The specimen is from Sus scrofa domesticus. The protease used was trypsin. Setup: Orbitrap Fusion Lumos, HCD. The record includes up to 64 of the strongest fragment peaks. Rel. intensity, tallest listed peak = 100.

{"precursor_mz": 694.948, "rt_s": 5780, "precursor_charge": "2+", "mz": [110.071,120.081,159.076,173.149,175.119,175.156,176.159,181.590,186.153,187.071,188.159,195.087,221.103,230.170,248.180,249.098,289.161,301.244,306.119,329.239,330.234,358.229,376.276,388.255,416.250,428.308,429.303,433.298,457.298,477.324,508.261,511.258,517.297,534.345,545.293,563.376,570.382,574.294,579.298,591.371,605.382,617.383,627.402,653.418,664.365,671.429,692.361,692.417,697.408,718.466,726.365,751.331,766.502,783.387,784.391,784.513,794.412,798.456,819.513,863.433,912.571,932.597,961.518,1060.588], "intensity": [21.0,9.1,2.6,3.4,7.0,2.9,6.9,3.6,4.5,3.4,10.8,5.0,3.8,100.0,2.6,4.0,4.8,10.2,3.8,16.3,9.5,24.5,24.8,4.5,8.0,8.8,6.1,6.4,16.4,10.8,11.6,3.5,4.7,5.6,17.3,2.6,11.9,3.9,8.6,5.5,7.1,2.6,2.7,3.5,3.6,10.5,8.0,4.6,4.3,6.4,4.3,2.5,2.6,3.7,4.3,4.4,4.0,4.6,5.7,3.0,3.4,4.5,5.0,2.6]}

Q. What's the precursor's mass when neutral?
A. From (m/z − 1.00728) × 2 we get 1387.881 Da.

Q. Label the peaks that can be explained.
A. y(1) = 376.276, y(2) = 477.324, y(3) = 605.382, y(4) = 718.466, y(5) = 819.513, y(6) = 932.597, b(1) = 358.229, b(2) = 457.298, b(3) = 570.382, b(4) = 671.429, b(5) = 784.513, b(6) = 912.571, b(4)-H2O = 653.418, b(5)-H2O = 766.502, a(1) = 330.234, a(2) = 429.303, whole tag = 230.170

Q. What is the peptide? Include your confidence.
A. (tmt)-QVLTLQTK(tmt)
ID confidence: 0.99
Competing matches: nothing close
Likely interfering peptide: (tmt)-YDAFGEDSSSAM(ox)GVENR/3 at m/z 693.98, with y(1) = 175.119, y(2) = 289.161, b(2) = 508.261, y(5) = 574.294, b(3) = 579.298, b(4) = 726.365, b(5) = 783.387